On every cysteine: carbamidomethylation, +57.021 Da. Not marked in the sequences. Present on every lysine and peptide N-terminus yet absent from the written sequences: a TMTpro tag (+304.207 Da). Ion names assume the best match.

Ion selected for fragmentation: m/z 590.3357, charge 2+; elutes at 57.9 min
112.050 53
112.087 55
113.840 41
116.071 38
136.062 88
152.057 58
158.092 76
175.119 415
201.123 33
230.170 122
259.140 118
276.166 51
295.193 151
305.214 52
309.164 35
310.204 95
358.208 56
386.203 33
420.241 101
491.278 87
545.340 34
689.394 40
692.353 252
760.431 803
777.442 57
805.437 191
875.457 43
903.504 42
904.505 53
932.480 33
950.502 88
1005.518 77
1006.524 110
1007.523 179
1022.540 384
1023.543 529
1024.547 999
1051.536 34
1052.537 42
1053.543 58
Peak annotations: 112.087 = imm. R-NH3, 158.092 = y1-NH3, 175.119 = y1, 259.140 = y2-NH3, 276.166 = y2, 305.214 = tag ion, 358.208 = y3-NH3, 420.241 = b1, 491.278 = b2, 545.340 = y5, 689.394 = y7, 692.353 = b5, 760.431 = y8, 777.442 = a6, 805.437 = b6, 904.505 = b7
Candidate: DAGSGLVTR
Confidence in the match: 0.99
Other candidates: none found
Molecular formula: C43[13C]7H87N13[15N]2O17; Theoretical neutral mass: 1178.6580 Da; Matched intensity: 42%; Backbone bonds with an ion: 7 of 8; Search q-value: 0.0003; Taxon: Homo sapiens; Neutral mass: 1178.657 Da; Residues whose order the peaks leave open: G3-S4

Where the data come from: The biological source of the sample is Homo sapiens. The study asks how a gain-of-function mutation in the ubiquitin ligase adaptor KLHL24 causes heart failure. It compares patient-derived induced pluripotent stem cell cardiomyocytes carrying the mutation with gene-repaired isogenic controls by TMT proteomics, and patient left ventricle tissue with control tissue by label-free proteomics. Enzyme: trypsin. The peptide ions were fragmented by HCD; the mass spectrometer was Orbitrap Exploris 480.